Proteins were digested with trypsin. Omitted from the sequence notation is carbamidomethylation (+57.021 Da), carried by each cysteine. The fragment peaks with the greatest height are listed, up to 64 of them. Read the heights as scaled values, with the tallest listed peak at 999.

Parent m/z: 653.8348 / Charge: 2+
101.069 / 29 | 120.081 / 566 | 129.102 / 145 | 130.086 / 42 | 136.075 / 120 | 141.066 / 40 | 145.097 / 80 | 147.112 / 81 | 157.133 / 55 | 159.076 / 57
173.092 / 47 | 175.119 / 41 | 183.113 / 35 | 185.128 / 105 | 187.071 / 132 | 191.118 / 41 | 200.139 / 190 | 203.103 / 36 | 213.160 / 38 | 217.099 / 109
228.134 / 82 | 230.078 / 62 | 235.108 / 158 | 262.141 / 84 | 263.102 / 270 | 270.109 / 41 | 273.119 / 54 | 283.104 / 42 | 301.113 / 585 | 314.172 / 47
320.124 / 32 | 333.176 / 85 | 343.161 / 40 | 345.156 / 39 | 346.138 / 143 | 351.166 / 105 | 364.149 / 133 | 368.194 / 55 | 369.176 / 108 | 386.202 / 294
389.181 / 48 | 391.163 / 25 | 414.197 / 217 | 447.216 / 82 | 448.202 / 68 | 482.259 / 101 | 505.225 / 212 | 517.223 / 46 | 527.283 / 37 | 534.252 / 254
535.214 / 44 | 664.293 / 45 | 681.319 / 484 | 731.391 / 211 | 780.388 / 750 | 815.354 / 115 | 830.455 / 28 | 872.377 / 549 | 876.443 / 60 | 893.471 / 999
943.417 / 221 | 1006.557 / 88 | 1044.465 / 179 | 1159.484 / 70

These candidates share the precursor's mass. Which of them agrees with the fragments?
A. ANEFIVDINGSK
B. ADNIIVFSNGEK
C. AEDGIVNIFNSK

B

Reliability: near certain, 99%
Annotation: y8 = 893.47; y7 = 780.39; b3 = 301.11; F immonium = 120.08; y6 = 681.32; a4 = 386.20; y5 = 534.25; b4 = 414.20; int(NI-CO) = 200.14; int(FS) = 235.11; y1-H2O = 129.10; b2 = 187.07; int(FS-H2O) = 217.10; y9 = 1006.56; y3 = 333.18; int(NI) = 228.13; y4 = 447.22; y1 = 147.11; int(DN) = 230.08; y8-NH3 = 876.44; a2 = 159.08; a3 = 273.12; y5-NH3 = 517.22; y6-NH3 = 664.29; b3-H2O = 283.10; y1-NH3 = 130.09; int(DNI) = 343.16; int(IV) = 213.16; b5 = 527.28
Further peaks fit a co-eluting peptide: FDTAGYFGGEDK (2+, m/z 653.78): y2 = 262.14; b2 = 263.10; b3 = 364.15; y4 = 448.20; y5 = 505.23; y7 = 815.35; y8 = 872.38; y9 = 943.42; y10 = 1044.47; y11 = 1159.48